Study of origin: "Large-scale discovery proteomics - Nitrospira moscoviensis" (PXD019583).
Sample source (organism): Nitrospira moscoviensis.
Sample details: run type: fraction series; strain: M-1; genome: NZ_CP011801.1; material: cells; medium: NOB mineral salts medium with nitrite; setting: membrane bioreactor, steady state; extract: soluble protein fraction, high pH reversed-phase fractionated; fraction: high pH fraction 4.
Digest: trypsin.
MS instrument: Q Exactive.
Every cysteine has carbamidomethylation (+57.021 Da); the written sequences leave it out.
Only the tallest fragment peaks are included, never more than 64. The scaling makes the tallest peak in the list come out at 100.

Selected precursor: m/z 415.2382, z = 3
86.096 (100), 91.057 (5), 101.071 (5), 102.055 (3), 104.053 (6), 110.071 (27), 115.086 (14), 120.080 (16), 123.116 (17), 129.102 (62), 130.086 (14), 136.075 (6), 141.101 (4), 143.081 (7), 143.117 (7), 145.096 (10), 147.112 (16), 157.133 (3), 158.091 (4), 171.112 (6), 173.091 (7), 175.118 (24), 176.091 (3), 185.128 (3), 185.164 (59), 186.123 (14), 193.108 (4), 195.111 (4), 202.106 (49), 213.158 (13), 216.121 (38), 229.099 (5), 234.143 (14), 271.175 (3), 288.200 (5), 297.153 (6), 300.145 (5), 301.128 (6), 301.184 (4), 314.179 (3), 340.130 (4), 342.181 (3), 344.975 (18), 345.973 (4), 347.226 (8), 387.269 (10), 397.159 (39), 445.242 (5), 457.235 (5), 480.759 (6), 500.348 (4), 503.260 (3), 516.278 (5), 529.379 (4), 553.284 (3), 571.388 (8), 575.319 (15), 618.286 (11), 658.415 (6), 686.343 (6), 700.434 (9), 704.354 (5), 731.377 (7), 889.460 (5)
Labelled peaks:
* 86.096 = Imm-L/I
* 102.055 = Imm-E
* 104.053 = Imm-M
* 129.102 = y1-H2O
* 130.086 = y1-NH3
* 147.112 = y1
* 185.164 = a2
* 213.158 = b2
* 234.143 = y2
* 342.181 = internal-PML
* 347.226 = y3
* 445.242 = y8^2
* 480.759 = y9^2
* 516.278 = y10^2
* 575.319 = y5
* 686.343 = y6-H2O
* 704.354 = y6
Assignment: LVAAGKEPMLSK - confident
PTMs: none
Elemental formula: C55H98N14O16S
Monoisotopic mass: 1242.7006 Da
Precursor mass error: -6.3 ppm
Explained intensity: 43%
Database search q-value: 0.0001
Order not fixed by the main ion series: L1-V2, G5-K6, P8-M9